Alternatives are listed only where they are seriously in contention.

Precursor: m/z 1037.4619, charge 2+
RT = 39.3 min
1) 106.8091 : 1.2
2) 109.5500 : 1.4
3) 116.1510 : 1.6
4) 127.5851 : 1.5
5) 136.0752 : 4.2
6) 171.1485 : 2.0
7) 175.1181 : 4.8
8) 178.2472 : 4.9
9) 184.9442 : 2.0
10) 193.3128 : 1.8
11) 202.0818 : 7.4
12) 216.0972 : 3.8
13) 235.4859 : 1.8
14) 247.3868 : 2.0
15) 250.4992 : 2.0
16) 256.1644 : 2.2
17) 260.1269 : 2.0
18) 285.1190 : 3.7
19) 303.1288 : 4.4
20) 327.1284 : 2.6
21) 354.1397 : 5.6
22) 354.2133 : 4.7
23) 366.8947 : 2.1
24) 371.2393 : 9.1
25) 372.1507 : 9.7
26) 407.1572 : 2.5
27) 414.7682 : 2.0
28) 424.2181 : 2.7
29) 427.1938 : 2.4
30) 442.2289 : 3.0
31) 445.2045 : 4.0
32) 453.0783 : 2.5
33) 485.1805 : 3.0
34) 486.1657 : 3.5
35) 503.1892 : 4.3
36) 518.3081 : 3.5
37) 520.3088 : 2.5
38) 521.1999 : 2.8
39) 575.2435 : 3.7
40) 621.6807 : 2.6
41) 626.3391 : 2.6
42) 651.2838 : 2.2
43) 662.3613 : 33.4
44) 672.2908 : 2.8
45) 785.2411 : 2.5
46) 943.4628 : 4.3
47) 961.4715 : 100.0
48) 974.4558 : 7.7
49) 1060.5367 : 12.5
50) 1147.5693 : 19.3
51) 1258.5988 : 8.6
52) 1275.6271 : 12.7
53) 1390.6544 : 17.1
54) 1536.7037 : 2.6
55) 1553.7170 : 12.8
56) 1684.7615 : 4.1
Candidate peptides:
1. SNTSMYDQSVPSDGSFPVR: 0.99
Modifications: none; Precursor mass error: -0.8 ppm
Interpreted peaks: 136.08 [immonium Y], 175.12 [y1], 202.08 [b2], 216.10 [internal-NT], 285.12 [b3-H2O], 303.13 [b3], 354.21 [y3-NH3], 371.24 [y3], 372.15 [b4-H2O], 407.16 [internal-YDQ], 503.19 [b5-H2O], 518.31 [y4], 521.20 [b5], 662.36 [y6], 943.46 [y9-H2O], 961.47 [y9], 1060.54 [y10], 1147.57 [y11], 1258.60 [y12-NH3], 1275.63 [y12], 1390.65 [y13], 1536.70 [y14-NH3], 1553.72 [y14], 1684.76 [y15]

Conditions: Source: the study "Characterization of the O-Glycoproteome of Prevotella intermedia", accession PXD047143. Sample from Prevotella intermedia ATCC 25611 = DSM 20706. Conditions of this sample: strain: ATCC 25611. Proteolysis was carried out with trypsin. The experiment used Orbitrap Fusion Lumos as its mass spectrometer.